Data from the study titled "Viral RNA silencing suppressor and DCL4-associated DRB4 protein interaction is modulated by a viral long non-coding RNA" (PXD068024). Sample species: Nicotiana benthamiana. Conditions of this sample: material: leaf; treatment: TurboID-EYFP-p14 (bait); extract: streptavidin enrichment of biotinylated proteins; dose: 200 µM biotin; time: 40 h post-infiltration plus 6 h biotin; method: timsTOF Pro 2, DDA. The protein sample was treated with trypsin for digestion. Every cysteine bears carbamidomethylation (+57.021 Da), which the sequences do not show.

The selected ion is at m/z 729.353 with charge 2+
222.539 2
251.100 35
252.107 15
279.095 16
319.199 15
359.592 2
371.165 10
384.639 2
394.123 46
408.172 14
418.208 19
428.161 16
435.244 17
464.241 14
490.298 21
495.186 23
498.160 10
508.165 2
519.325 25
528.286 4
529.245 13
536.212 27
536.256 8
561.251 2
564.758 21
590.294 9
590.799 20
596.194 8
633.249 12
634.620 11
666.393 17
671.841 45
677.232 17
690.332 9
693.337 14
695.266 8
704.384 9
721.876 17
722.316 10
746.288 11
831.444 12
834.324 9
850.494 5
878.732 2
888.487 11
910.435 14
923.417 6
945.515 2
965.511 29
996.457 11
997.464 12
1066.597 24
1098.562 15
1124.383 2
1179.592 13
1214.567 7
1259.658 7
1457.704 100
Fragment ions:
y4: 519.33
y5 +F: 666.39
y7 +SP: 850.49
y8 +D: 965.51
y10 +DV: 1179.59
y10++: 590.29
y11++ +Y: 671.84
b2 +DY: 279.10
b3 +D: 394.12
b6-H2O: 677.23
a2: 251.10
Leading candidate: DYDVDSPFPFKK, almost certain
Modified residues: none; Elemental formula: C69H96N14O21; Stretches of unproven order: S6-P7, P9-K12